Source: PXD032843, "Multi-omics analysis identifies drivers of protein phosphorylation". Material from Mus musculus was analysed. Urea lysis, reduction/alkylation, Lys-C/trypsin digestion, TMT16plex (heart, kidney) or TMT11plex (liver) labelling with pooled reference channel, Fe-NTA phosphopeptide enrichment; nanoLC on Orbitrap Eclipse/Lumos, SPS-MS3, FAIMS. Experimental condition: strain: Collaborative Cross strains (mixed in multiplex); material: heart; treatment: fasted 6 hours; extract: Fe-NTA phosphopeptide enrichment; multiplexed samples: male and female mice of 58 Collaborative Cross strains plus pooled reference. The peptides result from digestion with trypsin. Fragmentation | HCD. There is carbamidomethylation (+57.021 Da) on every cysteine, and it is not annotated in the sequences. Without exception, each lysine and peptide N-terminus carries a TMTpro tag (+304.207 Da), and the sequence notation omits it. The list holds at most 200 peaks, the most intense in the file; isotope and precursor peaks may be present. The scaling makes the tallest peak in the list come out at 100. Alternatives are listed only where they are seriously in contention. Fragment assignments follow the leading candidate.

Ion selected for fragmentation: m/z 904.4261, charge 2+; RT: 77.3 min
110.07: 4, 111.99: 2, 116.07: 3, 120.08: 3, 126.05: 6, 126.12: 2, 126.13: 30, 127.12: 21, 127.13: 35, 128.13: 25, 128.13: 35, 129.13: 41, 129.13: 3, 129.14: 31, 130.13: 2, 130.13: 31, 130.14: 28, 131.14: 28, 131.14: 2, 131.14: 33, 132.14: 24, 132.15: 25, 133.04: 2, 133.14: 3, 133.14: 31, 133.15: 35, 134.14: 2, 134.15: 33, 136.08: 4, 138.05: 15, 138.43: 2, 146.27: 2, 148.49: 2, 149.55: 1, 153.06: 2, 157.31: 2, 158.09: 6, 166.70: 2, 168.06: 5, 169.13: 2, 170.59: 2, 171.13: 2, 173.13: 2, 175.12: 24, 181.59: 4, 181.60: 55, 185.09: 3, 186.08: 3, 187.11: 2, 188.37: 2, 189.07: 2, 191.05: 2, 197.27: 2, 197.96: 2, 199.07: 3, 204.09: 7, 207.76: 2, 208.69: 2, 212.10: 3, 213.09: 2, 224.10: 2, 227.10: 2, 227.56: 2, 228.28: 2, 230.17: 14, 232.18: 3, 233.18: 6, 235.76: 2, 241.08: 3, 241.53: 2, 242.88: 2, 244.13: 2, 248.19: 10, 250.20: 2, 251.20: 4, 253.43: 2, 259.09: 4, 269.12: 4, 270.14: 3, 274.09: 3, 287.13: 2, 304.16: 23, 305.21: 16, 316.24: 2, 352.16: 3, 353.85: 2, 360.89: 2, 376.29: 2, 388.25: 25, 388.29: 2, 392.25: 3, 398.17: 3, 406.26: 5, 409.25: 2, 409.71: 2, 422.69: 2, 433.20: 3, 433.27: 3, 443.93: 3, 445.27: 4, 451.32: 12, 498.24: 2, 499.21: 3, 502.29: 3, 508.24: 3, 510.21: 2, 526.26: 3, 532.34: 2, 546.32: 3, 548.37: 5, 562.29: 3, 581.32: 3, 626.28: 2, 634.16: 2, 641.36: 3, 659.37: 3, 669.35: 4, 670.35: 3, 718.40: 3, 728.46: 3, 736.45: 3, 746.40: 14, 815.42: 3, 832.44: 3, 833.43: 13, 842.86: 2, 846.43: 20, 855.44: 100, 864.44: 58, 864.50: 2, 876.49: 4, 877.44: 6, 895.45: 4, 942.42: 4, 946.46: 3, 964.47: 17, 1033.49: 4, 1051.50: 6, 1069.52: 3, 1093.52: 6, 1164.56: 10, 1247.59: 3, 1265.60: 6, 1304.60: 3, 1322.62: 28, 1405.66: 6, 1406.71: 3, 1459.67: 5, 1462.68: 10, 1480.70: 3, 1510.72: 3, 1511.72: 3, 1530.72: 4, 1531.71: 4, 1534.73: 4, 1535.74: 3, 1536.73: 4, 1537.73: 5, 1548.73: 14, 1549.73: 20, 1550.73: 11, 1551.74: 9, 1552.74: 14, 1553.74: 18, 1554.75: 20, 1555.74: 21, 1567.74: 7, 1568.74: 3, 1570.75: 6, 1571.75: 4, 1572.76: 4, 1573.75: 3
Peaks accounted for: [(175.12, "y1"), (304.16, "y2"), (433.20, "y3"), (659.37, "y5"), (746.40, "y6"), (833.43, "y7"), (964.47, "y8"), (1093.52, "y9"), (1164.56, "y10"), (1265.60, "y11"), (1322.62, "y12"), (158.09, "y1-17"), (287.13, "y2-17"), (641.36, "y5-18"), (815.42, "y7-18"), (946.46, "y8-18"), (1247.59, "y11-18"), (1304.60, "y12-18"), (445.27, "b2-98"), (546.32, "b3-98"), (626.28, "b3-18"), (877.44, "b6-98"), (1051.50, "b8-98"), (1406.71, "b11-98"), (855.44, "precursor-98^2+"), (305.21, "intact tag"), (126.12, "reporter ion"), (126.13, "reporter ion"), (127.12, "reporter ion"), (127.13, "reporter ion"), (128.13, "reporter ion"), (128.13, "reporter ion"), (129.13, "reporter ion"), (129.13, "reporter ion"), (129.14, "reporter ion"), (130.13, "reporter ion"), (130.13, "reporter ion"), (130.14, "reporter ion"), (131.14, "reporter ion"), (131.14, "reporter ion"), (131.14, "reporter ion"), (132.14, "reporter ion"), (132.15, "reporter ion"), (133.14, "reporter ion"), (133.14, "reporter ion"), (133.15, "reporter ion"), (134.14, "reporter ion"), (134.15, "reporter ion")]
Best match: T[Phospho]GTAEMSSILEER
Confidence: confident, 98%
Chemical formula: C65[13C]7H124N17[15N]2O30PS
Share of listed intensity explained: 55%
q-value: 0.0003
Taxon: Mus musculus
Neutral mass: 1806.838 Da
Order not fixed by the main ion series: none